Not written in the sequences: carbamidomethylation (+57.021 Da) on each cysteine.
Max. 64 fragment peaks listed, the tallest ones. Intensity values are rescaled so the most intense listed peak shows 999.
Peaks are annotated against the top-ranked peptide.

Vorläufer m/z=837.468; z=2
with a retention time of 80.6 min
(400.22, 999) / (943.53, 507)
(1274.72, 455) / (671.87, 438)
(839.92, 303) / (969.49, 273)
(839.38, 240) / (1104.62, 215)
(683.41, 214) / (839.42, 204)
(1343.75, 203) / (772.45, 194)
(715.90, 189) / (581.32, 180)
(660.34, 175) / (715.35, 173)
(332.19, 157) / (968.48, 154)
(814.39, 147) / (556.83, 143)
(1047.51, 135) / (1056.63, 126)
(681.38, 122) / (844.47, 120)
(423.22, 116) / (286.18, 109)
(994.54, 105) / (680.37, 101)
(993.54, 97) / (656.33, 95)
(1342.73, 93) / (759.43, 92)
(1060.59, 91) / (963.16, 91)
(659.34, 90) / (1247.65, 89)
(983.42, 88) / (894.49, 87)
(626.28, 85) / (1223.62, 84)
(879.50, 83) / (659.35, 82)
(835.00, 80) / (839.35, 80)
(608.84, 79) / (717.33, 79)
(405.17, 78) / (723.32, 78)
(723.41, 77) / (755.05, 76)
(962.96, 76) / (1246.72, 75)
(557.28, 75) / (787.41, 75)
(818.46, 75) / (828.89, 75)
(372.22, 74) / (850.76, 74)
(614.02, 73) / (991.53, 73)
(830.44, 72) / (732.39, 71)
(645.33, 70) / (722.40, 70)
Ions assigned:
b3: 332.19
y4: 400.22
b11++: 581.32
PSPQHI internal: 660.34
y13++: 671.87
y7: 683.41
b9: 991.53
b10: 1104.62
a12: 1246.72
b12: 1274.72
y13: 1342.73
Peptide: FALPSPQHILGLPVGQ - 55% / none of these - 45%
Measured neutral mass: 1672.921 Da

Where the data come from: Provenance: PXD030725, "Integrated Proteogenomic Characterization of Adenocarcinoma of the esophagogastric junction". This one is from Homo sapiens. The sample: material: esophagogastric junction tissue. The enzyme used for digestion was trypsin. The instrument was autoflex.